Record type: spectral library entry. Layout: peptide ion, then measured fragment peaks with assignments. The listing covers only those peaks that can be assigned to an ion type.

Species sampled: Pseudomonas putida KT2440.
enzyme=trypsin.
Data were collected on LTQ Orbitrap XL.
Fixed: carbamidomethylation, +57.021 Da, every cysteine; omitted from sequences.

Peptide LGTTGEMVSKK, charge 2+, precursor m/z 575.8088
peak_mz=84.081, ab=13, ann=imm(K-NH3)
peak_mz=86.097, ab=100, ann=imm(L/I)
peak_mz=129.102, ab=59, ann=y1-H2O+
peak_mz=147.112, ab=24, ann=y1+
peak_mz=171.112, ab=42, ann=b2+
peak_mz=272.158, ab=6, ann=b3+
peak_mz=362.240, ab=33, ann=y3+
peak_mz=440.232, ab=6, ann=y8++
peak_mz=481.749, ab=35, ann=y9-H2O++
peak_mz=490.758, ab=40, ann=y9++
peak_mz=510.263, ab=29, ann=y10-H2O++
peak_mz=519.268, ab=58, ann=y10++
peak_mz=566.806, ab=65, ann=prec-H2O++
peak_mz=592.345, ab=6, ann=y5+
peak_mz=778.409, ab=87, ann=y7+
peak_mz=879.458, ab=63, ann=y8+
peak_mz=980.507, ab=20, ann=y9+
peak_mz=1037.533, ab=44, ann=y10+
Chance of being right: 0.98